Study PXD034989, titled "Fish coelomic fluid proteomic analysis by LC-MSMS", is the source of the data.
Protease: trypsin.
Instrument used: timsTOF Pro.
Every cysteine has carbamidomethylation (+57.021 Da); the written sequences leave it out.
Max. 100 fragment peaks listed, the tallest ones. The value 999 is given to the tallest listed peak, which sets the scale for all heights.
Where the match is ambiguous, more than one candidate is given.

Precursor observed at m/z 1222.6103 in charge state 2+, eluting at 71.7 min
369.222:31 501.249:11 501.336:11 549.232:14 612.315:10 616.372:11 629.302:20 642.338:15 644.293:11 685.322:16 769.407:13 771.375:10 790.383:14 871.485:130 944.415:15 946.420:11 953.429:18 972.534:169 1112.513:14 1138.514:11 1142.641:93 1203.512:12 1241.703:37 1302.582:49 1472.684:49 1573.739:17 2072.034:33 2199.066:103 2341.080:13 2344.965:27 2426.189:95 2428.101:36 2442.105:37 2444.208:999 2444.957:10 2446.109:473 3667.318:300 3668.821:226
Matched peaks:
| m/z | ion |
|---|---|
| 501.336 | y5 |
| 616.372 | y6 +D |
| 871.485 | y9 +PSA |
| 972.534 | y10 +T |
| 1142.641 | y12 +GI |
| 1241.703 | y13 +V |
| 2072.034 | y20 |
| 501.249 | b4 |
| 629.302 | b5 +Q |
| 944.415 | b8 +GEE |
| 1203.512 | b10 +CV |
| 1302.582 | b11 +V |
| 1472.684 | b13 +GI |
| 1573.739 | b14 +T |
| 2444.208 | parent |
Candidate: MIQQQGEECVVGITPSADAIIGK
Confidence in the match: 0.90
Runners-up: none in contention
Modified residues: only the fixed ones; Backbone bonds with an ion: 10 of 22; Observed mass: 2443.206 Da; Order not shown by the fragments: M1-Q3, G6-E8, C9-V10, G12-I13, P15-A17, A19-K23
Probably mixed in: FTGNEIQYGQSWTYECLPPR [z=2] - y3 369.222, b5 549.232, y5 642.338, b8 953.429, b10 1138.514